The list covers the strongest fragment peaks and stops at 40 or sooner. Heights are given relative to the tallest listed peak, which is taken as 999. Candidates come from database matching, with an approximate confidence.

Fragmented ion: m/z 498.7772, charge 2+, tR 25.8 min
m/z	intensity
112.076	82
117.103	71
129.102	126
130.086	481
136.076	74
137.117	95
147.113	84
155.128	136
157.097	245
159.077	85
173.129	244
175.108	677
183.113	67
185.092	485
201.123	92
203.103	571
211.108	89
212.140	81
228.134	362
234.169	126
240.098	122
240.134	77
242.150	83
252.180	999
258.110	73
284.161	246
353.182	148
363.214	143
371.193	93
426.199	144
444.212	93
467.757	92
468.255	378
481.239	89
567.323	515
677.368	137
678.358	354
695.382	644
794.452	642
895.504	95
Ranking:
1. TTVQVSEPK[+8.0142] [0.99]
PTMs: a heavy SILAC label on K9
Formula: C36[13C]6H73N9[15N]2O16
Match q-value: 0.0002
From protein: Protein SHQ1 homolog (SHQ1, Q6PI26)
Measured neutral mass: 995.540 Da
Order not fixed by the main ion series: S6-E7
Annotation: 155.128: y1, 252.180: y2, 468.255: y4, 567.323: y5, 695.382: y6, 794.452: y7, 895.504: y8, 203.103: b2, 137.117: y1-H2O, 234.169: y2-H2O, 363.214: y3-H2O, 677.368: y6-H2O, 678.358: y6-NH3, 185.092: b2-H2O, 175.108: a2, 173.129: internal TV-CO, 183.113: internal TV-H2O, 201.123: internal TV, 228.134: internal VQ, 444.212: internal QVSE

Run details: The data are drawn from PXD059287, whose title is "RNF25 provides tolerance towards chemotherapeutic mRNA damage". Sample: Homo sapiens. Sample details: strain: HAP1; material: cells; dose: 5 µM; time: 4 hours; extract: diGly (ubiquitin remnant) peptide enrichment. Protein cleavage by trypsin. Spectra were acquired by HCD fragmentation; the instrument was Q Exactive Plus.